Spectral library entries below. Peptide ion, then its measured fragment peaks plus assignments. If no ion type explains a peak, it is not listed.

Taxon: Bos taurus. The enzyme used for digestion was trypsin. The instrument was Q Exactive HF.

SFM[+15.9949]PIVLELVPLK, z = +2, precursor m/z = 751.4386
120.081=82 "immonium F"
129.103=22 "y1-H2O"
130.087=12 "y1-NH3"
147.113=31 "y1"
183.150=21 "internal-PI-CO"
207.114=45 "a2"
211.144=20 "internal-PI"
235.108=28 "b2"
310.213=18 "internal-PIV"
318.146=35 "b3-CH4SO"
357.250=82 "y3"
358.177=10 "internal-M[+15.9949]PI"
364.131=13 "b3-H2O"
382.144=34 "b3"
455.286=14 "internal-IVLE"
456.317=17 "y4"
552.341=30 "internal-PIVLE"
569.399=12 "y5"
634.385=13 "y11++"
665.426=51 "internal-PIVLEL"
811.531=29 "y7"
910.598=35 "y8"
1023.686=11 "y9"
1120.731=100 "y10"
P(correct): 0.99

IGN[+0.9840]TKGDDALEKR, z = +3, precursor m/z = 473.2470
171.112=10 "b2"
175.119=33 "y1"
273.174=12 "y4++"
303.214=33 "y2"
308.693=21 "y5++"
432.257=25 "y3"
435.553=11 "y12+++"
452.225=9 "y8++"
516.279=15 "y9++"
545.341=11 "y4"
566.802=47 "y10++"
616.374=12 "y5"
624.316=15 "y11++"
643.822=13 "y12-H2O++"
652.824=100 "y12++"
903.452=40 "y8"
P(correct): 0.99

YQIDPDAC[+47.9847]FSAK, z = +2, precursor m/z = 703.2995
120.081=35 "immonium F"
129.102=20 "y1-H2O"
130.086=15 "y1-NH3"
136.076=83 "immonium Y"
147.113=36 "y1"
213.087=9 "internal-DP"
218.150=16 "y2"
275.103=22 "b2-NH3"
284.125=7 "internal-PDA"
292.129=100 "b2"
305.182=98 "y3"
405.212=6 "b3"
435.119=18 "internal-PDAC[+47.9847]"
452.250=36 "y4"
520.237=8 "b4"
582.187=10 "internal-PDAC[+47.9847]F"
603.243=7 "y5"
886.360=31 "y8"
P(correct): 0.90